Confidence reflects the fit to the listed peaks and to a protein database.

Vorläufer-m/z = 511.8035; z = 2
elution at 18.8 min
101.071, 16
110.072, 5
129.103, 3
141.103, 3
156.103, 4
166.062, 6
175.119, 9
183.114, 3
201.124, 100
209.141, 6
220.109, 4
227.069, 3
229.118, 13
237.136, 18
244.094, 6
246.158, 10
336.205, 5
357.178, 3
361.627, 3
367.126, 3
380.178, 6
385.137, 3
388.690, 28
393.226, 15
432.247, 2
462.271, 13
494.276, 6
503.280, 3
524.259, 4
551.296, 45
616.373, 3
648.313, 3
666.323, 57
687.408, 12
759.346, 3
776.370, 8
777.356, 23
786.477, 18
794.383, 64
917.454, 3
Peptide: VHVALAGLDK
Estimated confidence: fairly confident, 90%
Modified residues: none
Elemental formula: C46H79N13O13
Matched intensity: 16%
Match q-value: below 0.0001
Protein match: Iron-sulfur cluster-binding protein (DVU_3033, Q726S3)
Location: 233-242
Measured neutral mass: 1021.592 Da
Assigned peaks: H immonium (110.072), y1-H2O (129.103), a2 (209.141), b2 (237.136), b3 (336.205), y4 (432.247), y9(2+) (462.271), y5 (503.280), y6 (616.373), y7 (687.408), y8 (786.477)

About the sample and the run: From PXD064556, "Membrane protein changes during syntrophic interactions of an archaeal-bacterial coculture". Species listed for the study: Nitratidesulfovibrio vulgaris str. Hildenborough and Methanococcus maripaludis S2. Digest: trypsin. Instrument: Orbitrap Exploris 480 (fragmentation by HCD).